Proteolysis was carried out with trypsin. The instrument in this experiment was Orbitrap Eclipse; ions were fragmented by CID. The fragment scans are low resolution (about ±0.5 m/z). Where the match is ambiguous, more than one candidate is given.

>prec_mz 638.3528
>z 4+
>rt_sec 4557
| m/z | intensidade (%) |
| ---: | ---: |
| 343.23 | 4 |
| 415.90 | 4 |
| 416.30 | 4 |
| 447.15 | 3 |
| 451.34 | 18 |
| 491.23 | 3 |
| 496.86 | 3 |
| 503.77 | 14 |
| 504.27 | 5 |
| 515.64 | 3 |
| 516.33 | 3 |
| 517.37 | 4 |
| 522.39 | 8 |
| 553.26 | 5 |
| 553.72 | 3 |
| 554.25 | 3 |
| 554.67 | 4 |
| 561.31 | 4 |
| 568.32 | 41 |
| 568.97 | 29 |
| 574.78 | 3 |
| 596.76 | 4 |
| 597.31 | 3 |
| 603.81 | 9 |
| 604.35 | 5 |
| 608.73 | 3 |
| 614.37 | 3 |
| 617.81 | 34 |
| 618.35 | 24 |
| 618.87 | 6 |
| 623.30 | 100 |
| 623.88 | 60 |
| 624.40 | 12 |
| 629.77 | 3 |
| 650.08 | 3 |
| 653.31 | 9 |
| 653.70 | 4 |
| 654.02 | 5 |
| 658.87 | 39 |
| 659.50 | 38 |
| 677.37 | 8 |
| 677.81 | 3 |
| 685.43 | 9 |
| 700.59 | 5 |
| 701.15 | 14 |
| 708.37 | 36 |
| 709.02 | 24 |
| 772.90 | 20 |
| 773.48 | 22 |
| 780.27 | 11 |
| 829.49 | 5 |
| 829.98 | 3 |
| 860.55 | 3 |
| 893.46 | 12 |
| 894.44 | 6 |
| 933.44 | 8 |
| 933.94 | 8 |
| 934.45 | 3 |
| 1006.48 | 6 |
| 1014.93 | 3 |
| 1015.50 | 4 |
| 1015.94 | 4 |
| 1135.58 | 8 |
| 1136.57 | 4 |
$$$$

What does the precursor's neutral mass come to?
2549.382 Da = 4 × (m/z − 1.00728).

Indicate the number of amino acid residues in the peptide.
Length: 21 residues.

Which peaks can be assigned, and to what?
y1 451.34, y2 522.39, y3 685.43, y3++ 343.23, y6++ 496.86, y10++ 658.87, y11++ 708.37, y12++ 772.90, y13++ 829.49, b8 893.46, b9 1006.48, b9++ 503.77, b10 1135.58, b10++ 568.32, b11++ 617.81, b18++ 933.94, b12++ or a6 653.31, b15++ or b7 780.27, b8 isotope 894.44, b10 isotope 1136.57

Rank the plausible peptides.
* EVHDEAVLLEVAPGVHAVYAK[TMTpro] (99%)

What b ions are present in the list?
b8, b9, b10, b11 and b18.